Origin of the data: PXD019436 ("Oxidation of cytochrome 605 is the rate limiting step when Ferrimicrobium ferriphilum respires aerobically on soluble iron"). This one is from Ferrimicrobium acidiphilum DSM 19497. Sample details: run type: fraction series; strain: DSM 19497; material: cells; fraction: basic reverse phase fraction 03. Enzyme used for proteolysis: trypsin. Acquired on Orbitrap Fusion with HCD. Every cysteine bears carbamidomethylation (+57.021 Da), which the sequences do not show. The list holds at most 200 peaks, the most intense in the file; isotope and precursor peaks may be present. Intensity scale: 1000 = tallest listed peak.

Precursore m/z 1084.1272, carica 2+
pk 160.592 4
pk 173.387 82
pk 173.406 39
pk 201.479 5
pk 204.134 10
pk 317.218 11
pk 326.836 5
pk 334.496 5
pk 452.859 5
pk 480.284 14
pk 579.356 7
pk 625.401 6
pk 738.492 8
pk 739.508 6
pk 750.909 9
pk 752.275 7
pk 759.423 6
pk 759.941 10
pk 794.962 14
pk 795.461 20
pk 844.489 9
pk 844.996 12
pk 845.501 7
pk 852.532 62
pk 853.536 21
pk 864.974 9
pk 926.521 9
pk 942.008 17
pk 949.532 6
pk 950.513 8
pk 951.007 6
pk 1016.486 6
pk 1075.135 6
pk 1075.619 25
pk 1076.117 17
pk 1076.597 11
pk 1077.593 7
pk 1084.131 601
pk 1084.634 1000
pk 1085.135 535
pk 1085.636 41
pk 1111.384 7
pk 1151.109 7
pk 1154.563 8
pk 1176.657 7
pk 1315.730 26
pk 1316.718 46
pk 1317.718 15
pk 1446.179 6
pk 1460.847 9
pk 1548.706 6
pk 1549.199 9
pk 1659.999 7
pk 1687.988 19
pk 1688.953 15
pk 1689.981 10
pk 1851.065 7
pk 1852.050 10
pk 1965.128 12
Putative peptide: RIELILNPPEATLGAVYLGK
Confidence in the match: very high, 99%
Modified residues: none
Chemical formula: C100H167N25O28
Error: -0.6 ppm
Cleavages seen: 10 of 19
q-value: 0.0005
Protein: Polyribonucleotide nucleotidyltransferase (pnp, A0A0D8FYI0)
Precursor neutral mass: 2166.240 Da
Residues the ladder does not order: R1-I2, E3-I5, P8-L13, G19-K20
Identified fragments: 1084.634 is prec++ iso1 | 1084.131 is prec++ | 1085.135 is prec++ iso2 | 852.532 is b7 | 1085.636 is prec++ iso3 | 1315.730 is y13 | 1075.619 is prec-NH3++ | 853.536 is b7 iso1 | 795.461 is b15++ iso1 | 1687.988 is b16 | 1076.117 is prec-NH3++ iso1 | 794.962 is b15++ | 480.284 is y4 | 844.996 is b16++ iso1 | 317.218 is y3 | 204.134 is y2 | 1460.847 is b13 | 844.489 is b16++ | 738.492 is b6 | 579.356 is y5 | 1851.065 is b17 | 845.501 is b16++ iso2 | 1075.135 is prec-H2O++ | 759.423 is b14++ | 949.532 is y18++ | 625.401 is b5